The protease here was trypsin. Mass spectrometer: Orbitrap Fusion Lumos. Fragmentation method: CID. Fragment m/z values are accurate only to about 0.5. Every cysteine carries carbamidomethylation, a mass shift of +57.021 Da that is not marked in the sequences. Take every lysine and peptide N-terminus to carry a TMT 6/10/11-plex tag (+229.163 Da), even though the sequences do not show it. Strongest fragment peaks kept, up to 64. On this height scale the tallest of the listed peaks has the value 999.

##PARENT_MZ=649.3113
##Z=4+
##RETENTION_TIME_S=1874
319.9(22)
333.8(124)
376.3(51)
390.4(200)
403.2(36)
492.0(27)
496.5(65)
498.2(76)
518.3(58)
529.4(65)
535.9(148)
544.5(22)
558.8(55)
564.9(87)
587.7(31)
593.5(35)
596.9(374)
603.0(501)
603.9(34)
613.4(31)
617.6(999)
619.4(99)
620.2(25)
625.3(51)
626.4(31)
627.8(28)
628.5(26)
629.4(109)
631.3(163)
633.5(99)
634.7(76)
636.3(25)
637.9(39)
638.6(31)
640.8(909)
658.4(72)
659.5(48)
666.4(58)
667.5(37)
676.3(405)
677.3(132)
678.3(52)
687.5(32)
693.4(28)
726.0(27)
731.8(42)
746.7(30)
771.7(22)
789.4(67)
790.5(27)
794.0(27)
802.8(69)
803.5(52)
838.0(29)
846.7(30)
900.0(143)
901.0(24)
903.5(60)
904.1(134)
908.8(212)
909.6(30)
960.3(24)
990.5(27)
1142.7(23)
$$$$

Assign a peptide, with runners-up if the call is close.
- NGQHLPDM[Oxidation]HSELSNLGTDNNR (99%)

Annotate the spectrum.
b4++ = 333.8 | b5++ = 390.4 | y3 = 403.2 | y4 = 518.3 | b3 = 529.4 | b12+++ = 535.9 | b13+++ = 564.9 | b14+++ = 603.0 | y5 = 619.4 | y5 isotope = 620.2 | b9-H2O++ = 629.4 | b15+++ = 640.8 | b4 = 666.4 | y6 = 676.3 | y6 isotope = 677.3 | y7 = 789.4 | y7 isotope = 790.5 | y16++ = 908.8 | y9 = 990.5